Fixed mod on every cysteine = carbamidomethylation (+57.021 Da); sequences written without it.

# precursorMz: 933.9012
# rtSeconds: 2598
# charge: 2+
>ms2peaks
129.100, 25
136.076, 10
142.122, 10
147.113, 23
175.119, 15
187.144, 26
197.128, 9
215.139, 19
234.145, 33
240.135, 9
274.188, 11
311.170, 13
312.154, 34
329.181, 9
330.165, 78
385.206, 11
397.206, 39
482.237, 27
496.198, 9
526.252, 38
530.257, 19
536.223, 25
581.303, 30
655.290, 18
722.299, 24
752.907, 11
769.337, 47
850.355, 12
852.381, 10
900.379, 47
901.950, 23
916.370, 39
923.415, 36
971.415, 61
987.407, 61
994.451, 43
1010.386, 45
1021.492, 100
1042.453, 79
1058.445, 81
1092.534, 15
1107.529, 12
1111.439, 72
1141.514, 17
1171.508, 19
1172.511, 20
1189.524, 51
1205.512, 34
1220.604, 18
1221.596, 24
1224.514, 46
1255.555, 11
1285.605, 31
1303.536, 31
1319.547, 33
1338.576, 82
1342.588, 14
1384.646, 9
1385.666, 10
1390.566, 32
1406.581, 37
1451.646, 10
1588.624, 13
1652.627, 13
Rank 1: LTDMSNFAAM[+15.9949]NEEYSK
Match confidence: high
Calculated monoisotopic mass: 1865.7812 Da; Error: +3.6 ppm; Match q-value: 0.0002; Protein match: Uncharacterized protein (SMACR_08484, A0A8S9A3U1); Residues: 117-132; Organism: Sordaria macrospora; Termini: one end was not made by the enzyme; Residues whose order the peaks leave open: L1-T2
Peaks accounted for:
129.100 → y1-H2O
136.076 → immonium Y
147.113 → y1
187.144 → a2
197.128 → b2-H2O
215.139 → b2
234.145 → y2
312.154 → b3-H2O
330.165 → b3
397.206 → y3
526.252 → y4
655.290 → y5
769.337 → y6
916.370 → y7
923.415 → y8-CH4SO
987.407 → y8
994.451 → y9-CH4SO
1058.445 → y9
1141.514 → y10-CH4SO
1205.512 → y10
1255.555 → y11-CH4SO
1319.547 → y11
1342.588 → y12-CH4SO
1406.581 → y12

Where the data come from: Species of origin: Sordaria macrospora. Experimental condition: strain: R19027 (wild type); genotype: wild type; genome: PRJNA391581; material: mycelium; time: 7 days; medium: BMM liquid medium; method: trypsin digestion, pH 8. The sample was digested using trypsin.